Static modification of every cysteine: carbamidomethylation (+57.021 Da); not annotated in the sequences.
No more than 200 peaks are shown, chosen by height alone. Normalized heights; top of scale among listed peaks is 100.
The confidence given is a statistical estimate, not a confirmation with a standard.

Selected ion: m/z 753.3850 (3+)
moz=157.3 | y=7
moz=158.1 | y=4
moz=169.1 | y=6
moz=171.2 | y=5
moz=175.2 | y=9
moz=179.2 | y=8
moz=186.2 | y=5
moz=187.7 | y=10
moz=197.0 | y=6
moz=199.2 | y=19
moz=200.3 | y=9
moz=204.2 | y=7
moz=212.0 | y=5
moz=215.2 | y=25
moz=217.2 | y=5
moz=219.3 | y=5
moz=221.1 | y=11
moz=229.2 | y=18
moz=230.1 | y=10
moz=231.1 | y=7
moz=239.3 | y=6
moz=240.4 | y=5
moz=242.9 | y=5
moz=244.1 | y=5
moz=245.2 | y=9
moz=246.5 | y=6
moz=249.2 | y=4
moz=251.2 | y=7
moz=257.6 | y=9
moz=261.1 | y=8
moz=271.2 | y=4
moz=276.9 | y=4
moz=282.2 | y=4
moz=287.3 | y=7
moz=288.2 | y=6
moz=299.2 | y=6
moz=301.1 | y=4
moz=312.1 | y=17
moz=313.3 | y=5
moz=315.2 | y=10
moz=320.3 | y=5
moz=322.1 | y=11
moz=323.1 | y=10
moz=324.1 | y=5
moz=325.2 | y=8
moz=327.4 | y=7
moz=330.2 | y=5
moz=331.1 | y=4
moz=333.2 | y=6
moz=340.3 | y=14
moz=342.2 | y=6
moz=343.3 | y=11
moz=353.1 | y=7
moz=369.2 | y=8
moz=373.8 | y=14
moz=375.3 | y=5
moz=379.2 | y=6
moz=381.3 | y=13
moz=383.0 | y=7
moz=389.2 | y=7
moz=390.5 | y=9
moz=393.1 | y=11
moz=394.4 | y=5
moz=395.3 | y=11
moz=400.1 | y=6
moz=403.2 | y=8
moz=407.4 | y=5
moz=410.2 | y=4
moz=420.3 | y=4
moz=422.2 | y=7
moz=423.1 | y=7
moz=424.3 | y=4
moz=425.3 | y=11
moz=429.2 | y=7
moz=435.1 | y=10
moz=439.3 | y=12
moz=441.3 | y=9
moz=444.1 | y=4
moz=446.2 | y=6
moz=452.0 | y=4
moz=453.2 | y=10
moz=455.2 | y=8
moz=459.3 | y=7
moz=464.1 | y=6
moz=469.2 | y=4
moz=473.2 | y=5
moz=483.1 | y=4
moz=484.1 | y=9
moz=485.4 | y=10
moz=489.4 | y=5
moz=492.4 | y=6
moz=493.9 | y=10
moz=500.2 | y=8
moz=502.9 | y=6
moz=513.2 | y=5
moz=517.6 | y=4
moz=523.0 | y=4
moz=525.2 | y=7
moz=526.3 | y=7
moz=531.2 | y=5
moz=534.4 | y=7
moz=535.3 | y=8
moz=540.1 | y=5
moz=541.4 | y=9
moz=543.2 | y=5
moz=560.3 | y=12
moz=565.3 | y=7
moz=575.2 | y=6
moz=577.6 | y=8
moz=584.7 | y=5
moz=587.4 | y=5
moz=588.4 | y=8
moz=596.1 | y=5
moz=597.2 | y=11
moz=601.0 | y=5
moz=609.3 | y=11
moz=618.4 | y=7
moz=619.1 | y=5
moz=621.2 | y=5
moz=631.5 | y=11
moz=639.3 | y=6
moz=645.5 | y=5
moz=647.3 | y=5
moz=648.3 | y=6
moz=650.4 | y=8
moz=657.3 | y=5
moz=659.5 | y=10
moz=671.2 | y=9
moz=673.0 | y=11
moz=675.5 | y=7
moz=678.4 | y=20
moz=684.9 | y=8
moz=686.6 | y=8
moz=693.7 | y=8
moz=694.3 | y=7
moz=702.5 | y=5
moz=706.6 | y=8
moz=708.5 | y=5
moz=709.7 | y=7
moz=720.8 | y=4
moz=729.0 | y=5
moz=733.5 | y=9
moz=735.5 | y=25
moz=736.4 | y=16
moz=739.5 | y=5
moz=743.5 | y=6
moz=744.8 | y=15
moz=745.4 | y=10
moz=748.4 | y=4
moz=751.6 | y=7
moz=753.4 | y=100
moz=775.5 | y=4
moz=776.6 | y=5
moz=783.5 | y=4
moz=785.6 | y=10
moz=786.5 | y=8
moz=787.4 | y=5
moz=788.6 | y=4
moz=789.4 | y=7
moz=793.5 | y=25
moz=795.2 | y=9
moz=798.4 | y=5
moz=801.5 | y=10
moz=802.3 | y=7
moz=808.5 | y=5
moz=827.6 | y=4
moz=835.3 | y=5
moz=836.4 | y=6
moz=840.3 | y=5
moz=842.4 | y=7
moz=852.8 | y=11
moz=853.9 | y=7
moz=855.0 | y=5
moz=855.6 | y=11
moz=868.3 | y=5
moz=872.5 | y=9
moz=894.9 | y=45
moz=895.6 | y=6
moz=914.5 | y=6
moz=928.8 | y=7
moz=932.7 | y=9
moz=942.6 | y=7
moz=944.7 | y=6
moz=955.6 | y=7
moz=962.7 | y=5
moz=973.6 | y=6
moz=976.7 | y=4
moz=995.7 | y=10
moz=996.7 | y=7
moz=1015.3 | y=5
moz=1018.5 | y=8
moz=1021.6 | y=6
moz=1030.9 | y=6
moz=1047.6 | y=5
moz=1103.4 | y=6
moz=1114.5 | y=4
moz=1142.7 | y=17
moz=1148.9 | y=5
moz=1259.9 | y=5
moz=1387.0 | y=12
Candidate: VVIFGGGNGAPFFTTDTTSTLR
Chance of being right: 99%
Modifications: none; Calculated mass: 2257.1379 Da; Error: -2.1 ppm; Share of listed intensity explained: 13%; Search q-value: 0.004; Organism: Deinococcus radiodurans
Annotated peaks: 175.2 y1, 199.2 b2, 312.1 b3, 577.6 y5, 645.5 y11^2, 678.4 y6, 793.5 y7, 801.5 b9, 872.5 b10, 894.9 y8, 995.7 y9, 996.7 y9 iso1, 1030.9 y20^2, 1142.7 y10

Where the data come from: Proteins were subjected to digestion with trypsin. Fragmentation | HCD. The fragment scans are low resolution (about ±0.5 m/z).